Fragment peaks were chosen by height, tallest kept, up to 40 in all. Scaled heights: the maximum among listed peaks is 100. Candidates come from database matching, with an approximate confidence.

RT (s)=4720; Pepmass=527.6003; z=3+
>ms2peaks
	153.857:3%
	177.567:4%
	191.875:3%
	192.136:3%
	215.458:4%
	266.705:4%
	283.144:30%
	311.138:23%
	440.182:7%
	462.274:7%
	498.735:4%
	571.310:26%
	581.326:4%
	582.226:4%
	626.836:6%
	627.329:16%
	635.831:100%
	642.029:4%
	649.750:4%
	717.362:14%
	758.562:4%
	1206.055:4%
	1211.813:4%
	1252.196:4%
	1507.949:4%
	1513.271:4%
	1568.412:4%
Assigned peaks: 462.274 y8^2; 571.310 y10^2 +SM; 635.831 y11^2 +E; 717.362 y12^2 +Y; 311.138 b2 +FY; 440.182 b3 +E; 283.144 a2
Ranking:
1. FYESMLNTVLHAR, high
PTMs: none | Error: -1.7 ppm | Matched intensity: 69% | Source protein: Protein arginine N-methyltransferase 1 (Prmt1, Q9JIF0) | Position in protein: 169-181 | Species: Mus musculus | Observed mass: 1579.779 Da

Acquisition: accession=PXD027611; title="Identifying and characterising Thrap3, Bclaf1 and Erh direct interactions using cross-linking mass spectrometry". Sample origin: Mus musculus. The sample: strain: mouse embryonic stem cells; material: nuclear extract; treatment: DSSO cross-linking; extract: anti-ARID1A immunoprecipitation, high-pH reversed-phase fractionated. The digesting enzyme was trypsin. Data were collected with CID fragmentation on Orbitrap Fusion Lumos.